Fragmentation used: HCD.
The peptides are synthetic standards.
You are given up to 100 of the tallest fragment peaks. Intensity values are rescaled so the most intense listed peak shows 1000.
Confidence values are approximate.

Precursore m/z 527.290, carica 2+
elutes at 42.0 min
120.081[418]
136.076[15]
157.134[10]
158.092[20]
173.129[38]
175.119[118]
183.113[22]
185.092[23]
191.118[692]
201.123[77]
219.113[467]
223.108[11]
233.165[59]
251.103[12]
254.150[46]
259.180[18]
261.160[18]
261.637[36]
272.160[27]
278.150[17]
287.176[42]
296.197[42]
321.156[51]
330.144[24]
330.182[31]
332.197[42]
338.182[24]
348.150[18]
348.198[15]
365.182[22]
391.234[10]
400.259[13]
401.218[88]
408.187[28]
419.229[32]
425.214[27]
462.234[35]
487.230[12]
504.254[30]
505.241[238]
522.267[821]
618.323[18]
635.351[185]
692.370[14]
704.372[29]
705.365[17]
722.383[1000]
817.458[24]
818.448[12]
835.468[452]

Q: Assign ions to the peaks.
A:
| m/z | ion |
|---|---|
| 120.081 | imm F |
| 136.076 | imm Y |
| 158.092 | y1-NH3 |
| 173.129 | internal IS-CO |
| 175.119 | y1 |
| 183.113 | internal IS-H2O |
| 185.092 | internal PS |
| 191.118 | a2 |
| 201.123 | internal IS |
| 219.113 | b2 |
| 223.108 | internal SY-CO |
| 233.165 | internal FI-CO |
| 251.103 | internal SY |
| 261.160 | internal FI |
| 261.637 | y4++ |
| 321.156 | y2-NH3 |
| 332.197 | b3 |
| 338.182 | y2 |
| 391.234 | a4 |
| 401.218 | b4-H2O |
| 408.187 | y3-NH3 |
| 419.229 | b4 |
| 425.214 | y3 |
| 504.254 | y4-H2O |
| 505.241 | y4-NH3 |
| 522.267 | y4 |
| 618.323 | y5-NH3 |
| 635.351 | y5 |
| 704.372 | y6-H2O |
| 722.383 | y6 |
| 817.458 | y7-H2O |
| 818.448 | y7-NH3 |
| 835.468 | y7 |

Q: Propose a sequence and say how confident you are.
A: AFISLPSYR
Confidence: 99%

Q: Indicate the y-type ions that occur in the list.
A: y1, y2, y3, y4, y5, y6 and y7.

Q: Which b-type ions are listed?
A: b2, b3 and b4.